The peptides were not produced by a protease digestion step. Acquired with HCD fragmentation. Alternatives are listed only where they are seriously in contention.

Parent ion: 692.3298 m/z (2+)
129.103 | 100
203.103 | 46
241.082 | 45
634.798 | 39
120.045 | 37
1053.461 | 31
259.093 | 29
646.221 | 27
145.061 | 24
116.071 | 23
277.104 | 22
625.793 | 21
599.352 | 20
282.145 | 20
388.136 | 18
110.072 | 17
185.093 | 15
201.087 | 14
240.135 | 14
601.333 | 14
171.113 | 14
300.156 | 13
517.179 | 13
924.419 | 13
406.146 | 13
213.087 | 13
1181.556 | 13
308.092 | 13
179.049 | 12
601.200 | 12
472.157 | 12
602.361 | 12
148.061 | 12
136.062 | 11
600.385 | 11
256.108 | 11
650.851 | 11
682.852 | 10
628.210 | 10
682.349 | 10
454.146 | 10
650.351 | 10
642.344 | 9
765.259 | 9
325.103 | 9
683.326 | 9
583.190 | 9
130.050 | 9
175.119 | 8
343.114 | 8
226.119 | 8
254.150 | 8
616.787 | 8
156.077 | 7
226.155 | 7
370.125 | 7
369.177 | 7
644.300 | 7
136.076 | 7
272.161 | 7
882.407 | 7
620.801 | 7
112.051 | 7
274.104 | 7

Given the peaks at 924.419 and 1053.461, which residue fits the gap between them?
With a residue mass of 129.043, glutamate (E) matches the gap of 129.042.

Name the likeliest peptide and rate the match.
(ac)-ASVSTHGNQEKSP [secure]

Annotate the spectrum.
203.10 y2, 634.80 b12 2+, 1053.46 b10, 116.07 y1, 625.79 b12-H2O 2+, 282.15 b3-H2O, 110.07 imm(H), 185.09 y2-H2O, 201.09 b2, 300.16 b3, 924.42 b9, 1181.56 b11, 683.33 parent-H2O 2+, 369.18 b4-H2O, 272.16 a3

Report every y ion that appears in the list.
y1 and y2.

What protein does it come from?
OCIA domain-containing protein 2 (Ociad2, Q9D8W7), residues 2 to 14.